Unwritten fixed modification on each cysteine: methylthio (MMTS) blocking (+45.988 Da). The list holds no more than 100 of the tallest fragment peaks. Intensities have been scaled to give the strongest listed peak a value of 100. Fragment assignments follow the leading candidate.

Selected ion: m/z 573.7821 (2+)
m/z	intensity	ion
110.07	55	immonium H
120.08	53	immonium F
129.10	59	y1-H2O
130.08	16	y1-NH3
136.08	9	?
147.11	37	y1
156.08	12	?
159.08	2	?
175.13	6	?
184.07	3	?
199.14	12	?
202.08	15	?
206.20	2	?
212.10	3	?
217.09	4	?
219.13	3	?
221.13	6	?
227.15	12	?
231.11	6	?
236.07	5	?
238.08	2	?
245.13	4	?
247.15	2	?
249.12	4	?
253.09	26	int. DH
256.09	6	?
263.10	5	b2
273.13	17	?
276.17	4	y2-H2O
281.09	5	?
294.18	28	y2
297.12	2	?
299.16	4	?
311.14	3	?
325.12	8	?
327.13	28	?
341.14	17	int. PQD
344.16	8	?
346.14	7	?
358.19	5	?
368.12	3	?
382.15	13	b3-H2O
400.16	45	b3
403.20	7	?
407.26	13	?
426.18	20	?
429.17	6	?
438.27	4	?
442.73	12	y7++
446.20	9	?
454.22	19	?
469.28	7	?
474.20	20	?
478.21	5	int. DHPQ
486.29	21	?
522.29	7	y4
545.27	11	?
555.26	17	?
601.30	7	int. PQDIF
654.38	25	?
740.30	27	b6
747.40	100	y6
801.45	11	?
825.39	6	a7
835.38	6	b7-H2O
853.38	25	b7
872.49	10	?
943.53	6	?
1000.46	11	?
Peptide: FDHPQDIFK [98%]
Modified residues: none; Share of listed intensity explained: 56%; Bond coverage: 6 of 8; Neutral mass: 1145.550 Da

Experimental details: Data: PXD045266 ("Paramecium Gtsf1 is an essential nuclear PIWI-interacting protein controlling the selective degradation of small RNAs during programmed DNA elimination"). Derived from Paramecium triaurelia. Experimental condition: strain: 51; material: whole cells; time: about 1.5 h before onset of autogamy; extract: anti-FLAG immunoprecipitation. The proteins underwent trypsin digestion. Spectrometer: LTQ Orbitrap Elite.